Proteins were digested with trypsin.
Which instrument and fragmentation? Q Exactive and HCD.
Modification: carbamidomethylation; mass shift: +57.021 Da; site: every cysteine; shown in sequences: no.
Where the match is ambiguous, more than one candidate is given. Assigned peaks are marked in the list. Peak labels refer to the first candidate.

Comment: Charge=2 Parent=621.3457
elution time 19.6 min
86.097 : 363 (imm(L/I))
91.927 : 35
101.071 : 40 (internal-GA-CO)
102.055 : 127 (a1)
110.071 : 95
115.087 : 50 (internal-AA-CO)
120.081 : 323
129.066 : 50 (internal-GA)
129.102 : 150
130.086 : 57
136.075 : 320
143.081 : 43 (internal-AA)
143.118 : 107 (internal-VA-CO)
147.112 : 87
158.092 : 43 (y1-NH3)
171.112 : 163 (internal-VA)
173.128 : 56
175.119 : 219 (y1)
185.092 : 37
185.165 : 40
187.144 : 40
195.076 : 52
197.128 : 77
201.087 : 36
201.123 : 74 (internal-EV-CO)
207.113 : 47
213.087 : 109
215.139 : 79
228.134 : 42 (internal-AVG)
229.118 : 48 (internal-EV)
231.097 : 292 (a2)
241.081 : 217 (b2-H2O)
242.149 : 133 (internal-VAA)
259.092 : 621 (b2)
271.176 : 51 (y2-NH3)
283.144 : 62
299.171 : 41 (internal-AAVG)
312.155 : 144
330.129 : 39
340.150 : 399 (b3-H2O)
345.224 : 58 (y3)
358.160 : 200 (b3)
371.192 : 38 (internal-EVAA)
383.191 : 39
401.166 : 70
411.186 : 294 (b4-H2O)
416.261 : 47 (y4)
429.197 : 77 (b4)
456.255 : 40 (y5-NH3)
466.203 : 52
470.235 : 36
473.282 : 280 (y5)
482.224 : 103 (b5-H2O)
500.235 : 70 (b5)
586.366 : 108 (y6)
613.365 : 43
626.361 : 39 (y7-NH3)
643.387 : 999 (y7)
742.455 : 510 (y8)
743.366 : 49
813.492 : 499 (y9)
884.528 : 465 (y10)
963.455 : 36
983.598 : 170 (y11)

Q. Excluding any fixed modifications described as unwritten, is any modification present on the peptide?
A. No, none.

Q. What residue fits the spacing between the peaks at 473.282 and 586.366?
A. The distance between the peaks is 113.084, which fits the residue mass of leucine or isoleucine (L/I), 113.084.

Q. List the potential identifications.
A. EEVAAVGIGAGLR
Confidence: confident, 99%

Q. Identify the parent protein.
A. Phosphomethylpyrimidine synthase 1 (thiC1, O27586, Methanothermobacter thermautotrophicus), residues 48 to 60.

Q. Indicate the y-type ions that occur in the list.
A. y1, y3, y4, y5, y6, y7, y8, y9, y10 and y11.

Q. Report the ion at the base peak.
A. That peak, m/z 643.387, is y7: the last 7 residues (GIGAGLR), charge 1+.